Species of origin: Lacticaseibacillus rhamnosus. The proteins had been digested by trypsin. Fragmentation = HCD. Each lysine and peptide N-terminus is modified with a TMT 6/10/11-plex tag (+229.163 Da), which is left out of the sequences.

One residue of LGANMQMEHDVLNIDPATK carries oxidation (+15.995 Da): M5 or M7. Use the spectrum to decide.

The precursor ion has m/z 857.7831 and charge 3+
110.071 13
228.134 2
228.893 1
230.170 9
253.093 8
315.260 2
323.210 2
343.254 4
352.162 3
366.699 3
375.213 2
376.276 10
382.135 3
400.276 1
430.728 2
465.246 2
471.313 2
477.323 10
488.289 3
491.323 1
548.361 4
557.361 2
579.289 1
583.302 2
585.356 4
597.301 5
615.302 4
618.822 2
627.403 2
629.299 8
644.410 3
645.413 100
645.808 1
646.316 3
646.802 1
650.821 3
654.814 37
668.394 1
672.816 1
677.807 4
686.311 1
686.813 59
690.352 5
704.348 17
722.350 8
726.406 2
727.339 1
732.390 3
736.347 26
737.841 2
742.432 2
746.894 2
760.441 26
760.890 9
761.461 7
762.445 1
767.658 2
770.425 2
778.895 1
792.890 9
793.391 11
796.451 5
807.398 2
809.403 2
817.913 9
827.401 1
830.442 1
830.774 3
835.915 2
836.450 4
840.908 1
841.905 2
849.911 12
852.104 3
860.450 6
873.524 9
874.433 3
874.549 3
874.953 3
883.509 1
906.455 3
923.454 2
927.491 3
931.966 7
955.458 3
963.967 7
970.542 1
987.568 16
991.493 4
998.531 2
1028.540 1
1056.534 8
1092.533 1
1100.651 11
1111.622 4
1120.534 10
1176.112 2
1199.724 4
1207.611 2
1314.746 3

Placement on M5 fits b5 at 732.390 and b6 at 860.450; placement on M7 does not. The site is M5: LGANM[+15.9949]QMEHDVLNIDPATK.

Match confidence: 0.99
Assigned peaks: {"376.276": "y1 +K", "477.323": "y2 +T", "548.361": "y3 +A", "645.413": "y4 +P", "323.210": "y4++", "760.441": "y5 +D", "873.524": "y6 +I", "987.568": "y7 +N", "1100.651": "y8 +L", "1199.724": "y9 +V", "1314.746": "y10 +D", "726.406": "y11++ +H", "343.254": "b1 +L", "400.276": "b2 +G", "471.313": "b3 +A", "585.356": "b4 +N", "732.390": "b5 +M[+15.9949]", "860.450": "b6 +Q", "991.493": "b7 +M", "1120.534": "b8 +E", "629.299": "b9++ +H", "686.813": "b10++ +D", "736.347": "b11++ +V", "792.890": "b12++ +L", "849.911": "b13++ +N", "906.455": "b14++ +I", "963.967": "b15++ +D", "627.403": "y4-H2O", "742.432": "y5-H2O", "970.542": "y7-NH3", "668.394": "b5-CH4SO", "796.451": "b6-CH4SO", "927.491": "b7-CH4SO", "1056.534": "b8-CH4SO", "677.807": "b10-H2O++", "727.339": "b11-H2O++", "840.908": "b13-H2O++", "955.458": "b15-NH3++", "315.260": "a1", "557.361": "a4", "1092.533": "a8", "836.450": "p-CH4SO+++", "852.104": "p-NH3+++", "228.134": "int. LN", "253.093": "int. HD", "352.162": "int. HDV", "382.135": "int. EHD", "465.246": "int. HDVL", "110.071": "Imm-H", "230.170": "cleaved tag", "793.391": "b12++ iso1"}